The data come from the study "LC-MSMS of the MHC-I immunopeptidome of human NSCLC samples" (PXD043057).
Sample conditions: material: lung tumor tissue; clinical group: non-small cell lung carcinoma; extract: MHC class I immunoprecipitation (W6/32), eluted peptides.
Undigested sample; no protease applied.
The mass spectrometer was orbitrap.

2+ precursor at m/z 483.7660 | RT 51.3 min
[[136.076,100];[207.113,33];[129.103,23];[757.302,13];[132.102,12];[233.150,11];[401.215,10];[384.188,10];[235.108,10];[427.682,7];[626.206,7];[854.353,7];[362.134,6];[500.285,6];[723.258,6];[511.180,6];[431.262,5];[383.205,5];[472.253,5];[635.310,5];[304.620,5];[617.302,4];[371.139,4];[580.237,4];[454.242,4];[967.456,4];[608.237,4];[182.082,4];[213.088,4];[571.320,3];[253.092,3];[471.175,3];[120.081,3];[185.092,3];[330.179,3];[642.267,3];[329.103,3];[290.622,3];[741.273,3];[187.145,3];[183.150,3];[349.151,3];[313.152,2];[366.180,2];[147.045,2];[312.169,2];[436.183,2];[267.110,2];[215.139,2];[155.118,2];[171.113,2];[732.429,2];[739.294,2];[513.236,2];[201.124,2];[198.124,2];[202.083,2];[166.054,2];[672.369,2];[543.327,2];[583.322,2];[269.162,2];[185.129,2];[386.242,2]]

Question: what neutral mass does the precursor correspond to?
965.517 Da [(m/z − 1.00728) × 2].

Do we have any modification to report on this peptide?
No modifications to list.

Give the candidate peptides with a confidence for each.
YANSKAVTL (prob. 99%)

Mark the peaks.
- 136.08: imm(Y)
- 207.11: a2
- 132.10: y1
- 233.15: y2
- 401.22: int(ANSK)
- 235.11: b2
- 635.31: b6
- 617.30: b6-H2O
- 330.18: int(NSK)
- 349.15: b3
- 312.17: int(NSK-H2O)
- 436.18: b4
- 215.14: y2-H2O
- 171.11: int(AV)
- 732.43: y7
- 201.12: int(VT)
- 202.08: int(NS)
- 386.24: int(SKAV)

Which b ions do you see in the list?
b2, b3, b4 and b6.